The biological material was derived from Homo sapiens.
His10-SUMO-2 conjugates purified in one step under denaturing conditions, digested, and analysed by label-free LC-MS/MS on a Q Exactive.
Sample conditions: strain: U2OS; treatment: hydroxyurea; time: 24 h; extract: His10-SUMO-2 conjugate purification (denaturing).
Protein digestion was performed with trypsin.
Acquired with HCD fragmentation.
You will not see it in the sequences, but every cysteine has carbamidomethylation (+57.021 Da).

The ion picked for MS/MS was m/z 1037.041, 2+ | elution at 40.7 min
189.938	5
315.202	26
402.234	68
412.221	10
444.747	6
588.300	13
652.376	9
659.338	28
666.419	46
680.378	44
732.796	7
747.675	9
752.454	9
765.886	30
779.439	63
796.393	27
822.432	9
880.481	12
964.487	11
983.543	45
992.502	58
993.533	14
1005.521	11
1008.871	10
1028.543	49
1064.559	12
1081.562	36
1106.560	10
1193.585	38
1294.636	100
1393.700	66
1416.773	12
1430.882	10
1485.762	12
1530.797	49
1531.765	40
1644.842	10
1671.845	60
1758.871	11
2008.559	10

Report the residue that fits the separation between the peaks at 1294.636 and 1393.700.
That is a gap of 99.064, so it matches valine (V) (residue mass 99.068).

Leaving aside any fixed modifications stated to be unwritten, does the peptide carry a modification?
No reportable modification.

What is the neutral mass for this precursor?
M = (m/z − 1.00728) × 2 = 2072.067 Da.

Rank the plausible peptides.
GISATLHVTSNPVHAADSPAK - 99%

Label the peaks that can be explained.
{"315.20": "y(3)", "402.23": "y(4)", "412.22": "b(5)-H2O", "588.30": "y(6)", "652.38": "a(7)", "659.34": "y(7)", "680.38": "b(7)", "765.89": "y(15)++", "779.44": "b(8)", "796.39": "y(8)", "822.43": "y(16)++", "880.48": "b(9)", "992.50": "y(10)", "1028.54": "precursor-NH3++", "1081.56": "b(11)", "1106.56": "y(11)", "1193.59": "y(12)", "1294.64": "y(13)", "1393.70": "y(14)", "1485.76": "b(15)", "1671.85": "b(17)", "1758.87": "b(18)"}

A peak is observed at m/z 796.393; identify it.
Assignment for m/z 796.393: y(8), i.e. the last 8 residues (HAADSPAK), charge 1+.

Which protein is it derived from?
Nuclear factor related to kappa-B-binding protein (NFRKB, Q6P4R8), residues 1005 to 1025.